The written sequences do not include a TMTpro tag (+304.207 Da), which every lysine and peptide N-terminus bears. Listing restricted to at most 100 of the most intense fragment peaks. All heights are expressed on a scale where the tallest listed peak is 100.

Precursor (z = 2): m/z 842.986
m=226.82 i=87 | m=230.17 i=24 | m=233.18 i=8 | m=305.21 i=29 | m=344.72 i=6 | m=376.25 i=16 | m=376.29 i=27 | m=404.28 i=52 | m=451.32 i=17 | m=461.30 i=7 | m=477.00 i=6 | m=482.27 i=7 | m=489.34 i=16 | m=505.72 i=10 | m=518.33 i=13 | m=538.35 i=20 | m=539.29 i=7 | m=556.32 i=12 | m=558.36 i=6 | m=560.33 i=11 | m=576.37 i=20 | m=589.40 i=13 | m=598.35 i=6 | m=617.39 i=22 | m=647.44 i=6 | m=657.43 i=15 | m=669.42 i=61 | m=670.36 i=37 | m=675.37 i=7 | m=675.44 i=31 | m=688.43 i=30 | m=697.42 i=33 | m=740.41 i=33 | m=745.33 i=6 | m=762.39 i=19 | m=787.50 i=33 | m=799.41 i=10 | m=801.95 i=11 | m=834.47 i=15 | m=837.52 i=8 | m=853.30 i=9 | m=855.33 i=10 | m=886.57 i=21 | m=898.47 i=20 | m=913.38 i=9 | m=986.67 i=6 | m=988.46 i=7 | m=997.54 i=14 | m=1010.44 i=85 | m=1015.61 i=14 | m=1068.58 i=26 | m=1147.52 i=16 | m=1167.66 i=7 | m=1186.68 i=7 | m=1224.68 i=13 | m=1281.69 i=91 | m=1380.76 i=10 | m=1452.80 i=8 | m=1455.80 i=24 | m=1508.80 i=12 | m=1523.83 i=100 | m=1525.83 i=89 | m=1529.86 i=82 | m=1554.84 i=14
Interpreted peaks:
1281.69  y13
404.28  b1
670.36  y6
787.50  b6
688.43  b5
305.21  intact tag
376.29  a1
1068.58  y10
617.39  b4
886.57  b7
898.47  y8
834.47  p-NH3²⁺
997.54  y9
1015.61  b8
1224.68  y12
589.40  a4
518.33  b3
556.32  y5
799.41  y7
1186.68  b10
461.30  b2
539.29  y5-NH3
482.27  y4-NH3
Proposed peptide: VGGVAVVENGPQVR
Reliability: 99%
Also possible: none in contention
Calculated mass: 1683.9593 Da; Share of listed intensity explained: 35%; Backbone bonds with an ion: 10 of 13; Protein: Transcription elongation factor GreA/GreB C-terminal domain-containing protein (Bd3631, Q6MHB9); Residues: 138-151; Observed mass: 1683.957 Da

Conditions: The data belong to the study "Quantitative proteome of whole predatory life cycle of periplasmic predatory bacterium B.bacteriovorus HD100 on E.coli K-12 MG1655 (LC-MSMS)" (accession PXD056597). Organism(s): Bdellovibrio bacteriovorus HD100. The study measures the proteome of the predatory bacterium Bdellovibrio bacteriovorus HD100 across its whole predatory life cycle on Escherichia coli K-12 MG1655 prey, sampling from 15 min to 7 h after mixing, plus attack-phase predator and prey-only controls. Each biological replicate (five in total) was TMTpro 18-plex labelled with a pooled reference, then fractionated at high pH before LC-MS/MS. Sample conditions: strain: HD100 and K-12 MG1655; material: cell pellet; genotype: wild type; medium: Ca/HEPES buffer. Proteins were cut into peptides with trypsin. Acquisition instrument: Orbitrap Fusion Lumos.